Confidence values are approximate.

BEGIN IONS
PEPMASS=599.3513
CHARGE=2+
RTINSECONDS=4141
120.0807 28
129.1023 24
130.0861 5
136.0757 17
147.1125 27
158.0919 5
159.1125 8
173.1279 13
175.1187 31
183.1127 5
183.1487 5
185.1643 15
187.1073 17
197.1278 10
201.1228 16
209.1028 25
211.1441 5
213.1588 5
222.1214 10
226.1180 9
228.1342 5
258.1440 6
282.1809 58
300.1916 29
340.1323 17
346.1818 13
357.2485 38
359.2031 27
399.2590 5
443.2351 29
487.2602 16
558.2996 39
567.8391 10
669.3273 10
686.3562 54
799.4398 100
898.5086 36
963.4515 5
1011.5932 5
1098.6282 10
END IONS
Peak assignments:
m/z 799.4398: y7
m/z 282.1809: b3-H2O
m/z 686.3562: y6
m/z 558.2996: y5
m/z 898.5086: y8
m/z 175.1187: y1
m/z 300.1916: b3
m/z 359.2031: y3
m/z 187.1073: b2
m/z 487.2602: y4
m/z 201.1228: internal SL
m/z 185.1643: internal LV-CO
m/z 173.1279: internal SL-CO
m/z 1098.6282: y10
m/z 669.3273: y6-NH3
m/z 226.1180: internal QP
m/z 159.1125: a2
m/z 213.1588: internal LV
m/z 158.0919: y1-NH3
m/z 1011.5932: y9
m/z 399.2590: b4
m/z 183.1127: internal SL-H2O
Rank 1: VSLVLQAQPSR (0.99)
PTMs: none | Molecular formula: C52H92N16O16 | Mass error: +0.3 ppm | Backbone bonds with an ion: 9 of 10 | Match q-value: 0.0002 | Order not shown by the fragments: P9-S10

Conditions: The proteins underwent trypsin digestion. Data acquired on Q Exactive HF.